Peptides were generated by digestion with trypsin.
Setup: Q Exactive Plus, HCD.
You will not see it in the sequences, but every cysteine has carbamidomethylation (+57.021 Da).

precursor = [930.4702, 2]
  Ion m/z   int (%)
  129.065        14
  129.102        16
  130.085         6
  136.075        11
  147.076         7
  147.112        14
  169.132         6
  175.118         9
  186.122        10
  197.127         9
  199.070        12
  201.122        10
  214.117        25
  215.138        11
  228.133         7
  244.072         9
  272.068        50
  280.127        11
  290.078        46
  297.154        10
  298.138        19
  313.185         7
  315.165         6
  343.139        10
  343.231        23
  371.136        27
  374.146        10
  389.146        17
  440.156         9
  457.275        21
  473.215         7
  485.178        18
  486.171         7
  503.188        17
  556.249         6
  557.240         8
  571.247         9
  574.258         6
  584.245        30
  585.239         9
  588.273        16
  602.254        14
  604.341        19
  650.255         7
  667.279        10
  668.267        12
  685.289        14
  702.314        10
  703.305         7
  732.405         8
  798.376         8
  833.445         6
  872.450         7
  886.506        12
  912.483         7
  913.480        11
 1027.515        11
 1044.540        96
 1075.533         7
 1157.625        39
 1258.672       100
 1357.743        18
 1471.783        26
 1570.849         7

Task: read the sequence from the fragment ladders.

Since the precursor at m/z 930.4702 has charge 2+, its neutral mass is 1858.926 Da.

y series from the C-terminal end, starting value H2O + H+ (19.018):
y1 147.112: +128.094 = K
y3 343.231: +196.119 = possibly P + V (order not shown)
y4 457.275: +114.044 = N
y5 604.341: +147.066 = F
y6 732.405: +128.064 = Q
y7 833.445: +101.040 = T
y9 1044.540: +211.095 = possibly N + P (order not shown)
y10 1157.625: +113.085 = L/I
y11 1258.672: +101.047 = T
y12 1357.743: +99.071 = V
y13 1471.783: +114.040 = N
y14 1570.849: +99.066 = V
Whole peptide (MH+) minus the last y ion: 289.08 = possibly C(+57.02) + E (order not shown)

From the N-terminus, the b series, with one proton (1.007) as its origin:
b2 290.078: +289.071 = possibly C(+57.02) + E (order not shown)
b3 389.146: +99.068 = V
b4 503.188: +114.042 = N
b5 602.254: +99.066 = V
b6 703.305: +101.051 = T

What the steps support is <gap 289.071>VNVTL<gap 211.095>TQFN<gap 196.119>K; they leave the rest open. Leu and Ile weigh the same, so both are written L.

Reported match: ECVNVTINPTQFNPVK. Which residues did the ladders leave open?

- EC(cam): calculated 289.073, observed 289.071
- NP: calculated 211.096, observed 211.095
- PV: calculated 196.121, observed 196.119
Whole peptide: calculated 1858.925 Da, measured 1858.926.

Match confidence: firm, 99%
Interpreted peaks:
147.112 → y1
343.231 → y3
457.275 → y4
604.341 → y5
732.405 → y6
833.445 → y7
1044.540 → y9
1157.625 → y10
1258.672 → y11
1357.743 → y12
1471.783 → y13
1570.849 → y14
290.078 → b2
389.146 → b3
503.188 → b4
602.254 → b5
703.305 → b6
129.102 → y1-H2O
130.085 → y1-NH3
912.483 → y8-H2O
913.480 → y8-NH3
1027.515 → y9-NH3
272.068 → b2-H2O
371.136 → b3-H2O
485.178 → b4-H2O
584.245 → b5-H2O
685.289 → b6-H2O
798.376 → b7-H2O
574.258 → a5
169.132 → internal-PV-CO
186.122 → internal-VN-CO
197.127 → internal-PV
201.122 → internal-VT
214.117 → internal-VN
215.138 → internal-TI
228.133 → internal-IN
297.154 → internal-NVT-H2O
313.185 → internal-VNV
315.165 → internal-NVT
374.146 → internal-CVN
473.215 → internal-CVNV
588.273 → internal-PTQFN